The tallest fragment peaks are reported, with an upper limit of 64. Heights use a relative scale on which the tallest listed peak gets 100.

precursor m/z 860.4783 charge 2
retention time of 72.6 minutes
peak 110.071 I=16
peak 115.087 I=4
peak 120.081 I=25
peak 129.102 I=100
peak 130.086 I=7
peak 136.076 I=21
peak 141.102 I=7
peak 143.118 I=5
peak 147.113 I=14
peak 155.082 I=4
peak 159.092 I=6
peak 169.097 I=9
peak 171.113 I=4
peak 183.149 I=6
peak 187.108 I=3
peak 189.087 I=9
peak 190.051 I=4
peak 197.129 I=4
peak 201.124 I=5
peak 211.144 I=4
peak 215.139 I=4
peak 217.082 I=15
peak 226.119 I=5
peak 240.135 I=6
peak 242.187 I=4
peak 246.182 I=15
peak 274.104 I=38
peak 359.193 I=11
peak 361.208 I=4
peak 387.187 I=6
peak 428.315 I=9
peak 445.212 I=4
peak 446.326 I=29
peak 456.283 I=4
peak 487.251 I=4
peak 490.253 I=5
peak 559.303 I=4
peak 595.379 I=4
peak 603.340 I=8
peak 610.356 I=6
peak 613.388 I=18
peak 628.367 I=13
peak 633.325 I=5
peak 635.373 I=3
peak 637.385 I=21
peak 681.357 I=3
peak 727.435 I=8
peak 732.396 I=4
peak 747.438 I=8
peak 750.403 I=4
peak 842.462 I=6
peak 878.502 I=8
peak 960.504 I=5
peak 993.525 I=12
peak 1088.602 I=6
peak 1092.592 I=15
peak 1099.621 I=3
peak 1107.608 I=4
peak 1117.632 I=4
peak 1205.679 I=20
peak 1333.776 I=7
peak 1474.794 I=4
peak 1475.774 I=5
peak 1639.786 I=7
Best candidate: SEGLKLVDKFLEDVK (very strong)
Mods: none | Calculated mass: 1718.9455 Da | Mass error: -2.0 ppm | Bonds covered: 13 of 14 | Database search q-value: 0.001 | Protein match: Alpha-1-antitrypsin (SERPINA1, P01009) | Precursor neutral mass: 1718.942 Da | Order not fixed by the main ion series: S1-E2
What each peak is:
120.081  immonium F
129.102  y1-H2O
130.086  y1-NH3
143.118  internal-GL-CO
147.113  y1
171.113  internal-GL
189.087  a2
217.082  b2
242.187  internal-LK
246.182  y2
274.104  b3
359.193  a4
361.208  y3
387.187  b4
456.283  internal-KLVD
490.253  y4
603.340  y5
610.356  b6-H2O
628.367  b6
727.435  b7
732.396  y6-H2O
750.403  y6
842.462  b8
878.502  y7
993.525  y8
1092.592  y9
1099.621  b10-H2O
1117.632  b10
1205.679  y10
1333.776  y11

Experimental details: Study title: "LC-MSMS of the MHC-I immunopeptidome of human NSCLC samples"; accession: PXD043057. The specimen is from Homo sapiens. Sample preparation did not include digestion with a protease. Instrument = orbitrap.